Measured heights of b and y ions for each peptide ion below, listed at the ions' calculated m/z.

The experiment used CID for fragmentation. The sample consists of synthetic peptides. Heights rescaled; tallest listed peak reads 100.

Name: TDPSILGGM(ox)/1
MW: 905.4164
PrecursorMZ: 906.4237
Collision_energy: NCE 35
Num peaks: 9
280.10 2 y3+
393.18 19 y4+
506.26 5 y5+
514.25 6 b5+
627.33 52 b6+
684.36 22 b7+
690.35 100 y7+
741.38 30 b8+
805.38 1 y8+

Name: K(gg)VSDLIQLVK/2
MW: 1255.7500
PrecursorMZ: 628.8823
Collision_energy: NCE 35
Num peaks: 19
246.18 3 y2+
342.21 19 b2+
359.27 5 y3+
429.25 6 b3+
449.75 3 b7++
487.32 11 y4+
506.30 4 b8++
544.27 4 b4+
555.83 2 b9++
600.41 22 y5+
657.36 5 b5+
713.49 9 y6+
770.44 10 b6+
828.52 11 y7+
898.50 9 b7+
915.55 100 y8+
1011.58 8 b8+
1014.62 5 y9+
1110.65 10 b9+